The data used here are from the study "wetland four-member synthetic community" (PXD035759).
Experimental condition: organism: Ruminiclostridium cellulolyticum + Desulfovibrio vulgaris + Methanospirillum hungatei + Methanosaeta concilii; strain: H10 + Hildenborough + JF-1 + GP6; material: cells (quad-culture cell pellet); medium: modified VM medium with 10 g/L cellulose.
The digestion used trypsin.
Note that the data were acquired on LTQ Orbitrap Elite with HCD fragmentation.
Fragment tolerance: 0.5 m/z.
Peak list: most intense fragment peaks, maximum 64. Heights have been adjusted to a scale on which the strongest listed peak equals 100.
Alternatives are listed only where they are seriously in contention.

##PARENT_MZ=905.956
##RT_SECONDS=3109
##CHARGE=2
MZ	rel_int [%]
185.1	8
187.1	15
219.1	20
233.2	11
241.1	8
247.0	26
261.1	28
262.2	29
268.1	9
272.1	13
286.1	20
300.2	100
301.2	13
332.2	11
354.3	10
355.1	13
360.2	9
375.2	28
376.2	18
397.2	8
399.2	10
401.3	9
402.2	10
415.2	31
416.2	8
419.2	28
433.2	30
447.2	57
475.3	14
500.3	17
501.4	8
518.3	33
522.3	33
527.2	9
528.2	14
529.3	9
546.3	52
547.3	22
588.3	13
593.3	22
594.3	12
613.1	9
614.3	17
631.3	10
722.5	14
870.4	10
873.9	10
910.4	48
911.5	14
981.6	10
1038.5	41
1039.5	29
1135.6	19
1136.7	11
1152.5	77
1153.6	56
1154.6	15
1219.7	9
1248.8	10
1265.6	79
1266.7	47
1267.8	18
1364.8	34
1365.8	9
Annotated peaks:
| m/z | ion |
|---|---|
| 262.2 | y2 +DK |
| 375.2 | y3 +L |
| 522.3 | y4 +F |
| 593.3 | y5 +A |
| 910.4 | y8 +GME |
| 981.6 | y9 +A |
| 1038.5 | y10 +G |
| 1152.5 | y11 +N |
| 1265.6 | y12 +I |
| 1364.8 | y13 +V |
| 870.4 | y16^2 +DIF |
| 187.1 | b2 +AD |
| 300.2 | b3 +I |
| 447.2 | b4 +F |
| 546.3 | b5 +V |
| 528.2 | b5-H2O |
| 272.1 | a3 |
| 419.2 | a4 |
| 518.3 | a5 |
| 547.3 | b5 13C |
| 911.5 | y8 13C |
| 1039.5 | y10 13C |
| 1153.6 | y11 13C |
| 1266.7 | y12 13C |
| 1365.8 | y13 13C |
Proposed sequence: ADIFVINGAGMEAFLDK
Match confidence: 99%
Other candidates: none found
PTMs: none; Molecular formula: C82H127N19O25S; Share of listed intensity explained: 63%; Cleavages seen: 13 of 16; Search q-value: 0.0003; Protein match: Periplasmic solute binding protein (Ccel_1156, B8I013); Position in protein: 88-104; Neutral mass: 1809.897 Da